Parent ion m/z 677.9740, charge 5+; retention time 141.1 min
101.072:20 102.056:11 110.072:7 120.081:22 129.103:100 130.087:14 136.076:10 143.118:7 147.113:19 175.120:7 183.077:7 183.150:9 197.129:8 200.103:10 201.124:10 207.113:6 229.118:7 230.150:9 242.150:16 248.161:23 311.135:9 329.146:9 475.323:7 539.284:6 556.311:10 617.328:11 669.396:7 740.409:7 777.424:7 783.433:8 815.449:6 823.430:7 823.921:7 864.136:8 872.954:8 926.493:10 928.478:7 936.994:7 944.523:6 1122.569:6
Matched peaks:
147.113,y1 +K
248.161,y2 +T
475.323,y4 +KV
740.409,y19^3+
556.311,b5
669.396,b6 +L
926.493,b8 +QE
129.103,y1-H2O
130.087,y1-NH3
230.150,y2-H2O
539.284,b5-NH3
311.135,int. EAQ-H2O
329.146,int. EAQ
101.072,imm. Q
102.056,imm. E
120.081,imm. F
Interpretation: KVEAQLQELQVKFNEGERVRTELADKVTK
Match probability: 0.90
Mods: none
Chemical formula: C147H249N43O48
Monoisotopic mass: 3384.8365 Da
Species: Homo sapiens
Order not fixed by the main ion series: K1-Q5, Q7-E8, L9-Q10, V11-D25, K26-V27

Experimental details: Derived from Homo sapiens. Conditions of this sample: material: peripheral blood mononuclear cells; treatment: inflammatory stimulation; extract: cytoplasmic protein fraction; method: Q Exactive, shotgun LC-MS/MS. For digestion, trypsin was used. MS/MS fragmentation: HCD.